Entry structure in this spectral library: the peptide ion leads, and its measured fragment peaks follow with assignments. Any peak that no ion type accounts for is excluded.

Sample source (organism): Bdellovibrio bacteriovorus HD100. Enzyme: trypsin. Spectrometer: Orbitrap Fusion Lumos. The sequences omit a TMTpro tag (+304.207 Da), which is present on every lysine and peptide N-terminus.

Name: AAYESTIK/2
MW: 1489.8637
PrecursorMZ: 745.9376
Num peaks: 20
305.2149 289 intact tag
348.2570 192 a_1
376.2520 737 b_1
447.2882 557 b_2
451.3202 999 y_1
564.4030 440 y_2
610.3511 387 b_3
665.4507 234 y_3
711.3979 86 a_4
736.9333 139 p-H2O^2+
739.3946 638 b_4
752.4828 428 y_4
826.4251 269 b_5
881.5284 261 y_5
909.4601 309 b_6-H2O
927.4750 458 b_6
1022.5480 255 b_7-H2O
1040.5576 393 b_7
1044.5887 358 y_6
1115.6284 289 y_7
Estimated confidence: very strong

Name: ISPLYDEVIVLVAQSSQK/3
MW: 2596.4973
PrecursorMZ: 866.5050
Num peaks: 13
136.0754 268 imm. Y
418.2990 338 b_1
451.3184 268 y_1
505.3314 632 b_2
666.4086 567 y_3
715.4665 999 b_4
753.4491 334 y_4
878.5305 599 b_5
881.4928 395 y_5
952.5388 411 y_6
993.5640 345 b_6
1122.6045 327 b_7
1221.6763 360 b_8
Estimated confidence: very strong

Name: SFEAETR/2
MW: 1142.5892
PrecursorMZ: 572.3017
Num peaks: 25
175.1187 236 y_1
201.0867 29 internal-EA
258.1562 20 y_2-H2O
259.1396 160 y_2-NH3
276.1662 999 y_2
277.1177 22 internal-FE
305.2150 40 intact tag
348.1554 36 internal-FEA
364.2511 22 a_1
387.1985 16 y_3-H2O
392.2462 108 b_1
405.2081 24 y_3
459.2199 24 y_4-NH3
476.2457 330 y_4
511.3182 34 a_2
539.3155 111 b_2
563.2955 36 p-H2O^2+
605.2892 33 y_5
640.3639 59 a_3
668.3571 377 b_3
711.3988 48 a_4
739.3939 332 b_4
752.3566 61 y_6
840.4446 81 a_5
868.4365 360 b_5
Estimated confidence: very strong

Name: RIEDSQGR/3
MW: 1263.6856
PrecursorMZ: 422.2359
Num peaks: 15
175.1186 478 y_1
231.1616 131 b_1^2+
232.1406 95 y_2
305.2143 376 intact tag
352.2248 87 b_3^2+
360.1986 78 y_3
409.7381 510 b_4^2+
416.2315 582 p-H2O^3+
429.2203 351 y_4-H2O
447.2305 999 y_4
562.2554 293 y_5
673.2888 286 y_6-H2O
691.2971 328 y_6
786.3760 247 y_7-H2O
804.3857 301 y_7
Estimated confidence: very strong

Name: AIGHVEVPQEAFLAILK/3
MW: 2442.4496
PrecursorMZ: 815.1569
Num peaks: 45
110.0710 69 imm. H
219.1127 14 internal-AF
226.1179 218 internal-PQ
229.1171 15 internal-VE
233.1647 16 internal-FL-CO
258.1073 20 internal-QE
261.1586 15 internal-FL
332.1949 51 internal-AFL
342.2109 596 b_4^2+
355.1599 369 internal-PQE
376.2509 90 b_1
391.7452 283 b_5^2+
426.1967 426 internal-PQEA
451.3193 617 y_1
456.2661 999 b_6^2+
489.3347 109 b_2
505.8002 416 b_7^2+
546.3558 260 b_3
564.4030 702 y_2
573.2646 118 internal-PQEAF
618.3558 84 b_9^2+
655.4196 69 a_4
677.4864 442 y_3
682.8761 213 b_10^2+
683.4130 231 b_4
686.3485 58 internal-PQEAFL
718.3940 383 b_11^2+
748.5234 500 y_4
782.4833 194 b_5
791.9282 190 b_12^2+
848.4688 61 b_13^2+
861.6074 206 y_5
883.5323 42 a_6
883.9868 30 b_14^2+
911.5251 569 b_6
982.5981 130 a_7
992.5784 18 b_7-H2O
1008.6750 127 y_6
1010.5915 875 b_7
1079.7139 73 y_7
1208.7496 34 y_8
1336.8094 20 y_9
1364.7467 11 b_10
1433.8671 71 y_10
1434.8743 76 y_10 isotope
Estimated confidence: very strong